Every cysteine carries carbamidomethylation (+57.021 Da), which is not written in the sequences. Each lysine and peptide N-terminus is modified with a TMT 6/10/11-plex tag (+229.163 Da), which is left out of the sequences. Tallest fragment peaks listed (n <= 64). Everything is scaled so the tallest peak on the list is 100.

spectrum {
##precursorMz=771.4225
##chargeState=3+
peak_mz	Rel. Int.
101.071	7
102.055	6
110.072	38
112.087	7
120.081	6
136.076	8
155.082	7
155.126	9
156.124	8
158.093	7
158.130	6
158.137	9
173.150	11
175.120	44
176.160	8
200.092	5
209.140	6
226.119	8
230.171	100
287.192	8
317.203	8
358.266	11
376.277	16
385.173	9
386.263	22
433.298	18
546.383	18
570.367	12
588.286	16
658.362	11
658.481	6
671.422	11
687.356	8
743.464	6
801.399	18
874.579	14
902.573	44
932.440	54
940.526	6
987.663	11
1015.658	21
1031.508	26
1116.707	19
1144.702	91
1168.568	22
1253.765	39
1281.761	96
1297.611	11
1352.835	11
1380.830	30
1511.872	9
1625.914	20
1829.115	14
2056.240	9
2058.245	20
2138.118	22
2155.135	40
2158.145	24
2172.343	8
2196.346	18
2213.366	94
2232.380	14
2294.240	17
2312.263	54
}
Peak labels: 175.12 -> y1 +R; 588.29 -> y5; 687.36 -> y6 +V; 801.40 -> y7 +N; 932.44 -> y8 +M; 1031.51 -> y9 +V; 1168.57 -> y10 +H; 1297.61 -> y11 +E; 317.20 -> b1 +S; 902.57 -> b4 +VKE; 1015.66 -> b5 +I; 1144.70 -> b6 +E; 1281.76 -> b7 +H; 1380.83 -> b8 +V; 1511.87 -> b9 +M; 1625.91 -> b10 +N; 158.09 -> y1-NH3; 874.58 -> a4; 987.66 -> a5; 1116.71 -> a6; 1253.77 -> a7; 1352.84 -> a8; 2312.26 -> parent; 101.07 -> Q immonium; 102.06 -> E immonium; 110.07 -> H immonium; 112.09 -> R-NH3 immonium; 230.17 -> intact tag
Putative peptide: SVKEIEHVMNVGNQNR [0.99]
Modifications: only the fixed ones
Mass error: -0.7 ppm
Bonds covered: 10 of 15
Source protein: Kinesin-like protein KIF3B (KIF3B, O15066)
Location: 186-201
Measured neutral mass: 2311.246 Da

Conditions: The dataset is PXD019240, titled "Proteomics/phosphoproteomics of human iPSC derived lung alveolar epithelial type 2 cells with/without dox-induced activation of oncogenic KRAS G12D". Taxon: Homo sapiens. Experimental condition: strain: iPSC line with NKX2-1 GFP and SFTPC tdTomato reporters; material: iPSC-derived alveolar epithelial type 2 cells; genotype: doxycycline-inducible KRAS G12D in AAVS1; extract: whole proteome; tmt mix: doxycycline vs vehicle. Digestion enzyme: trypsin. The instrument used was Q Exactive HF-X. Where isotope peaks gave a fragment's charge, it was converted to its singly charged m/z.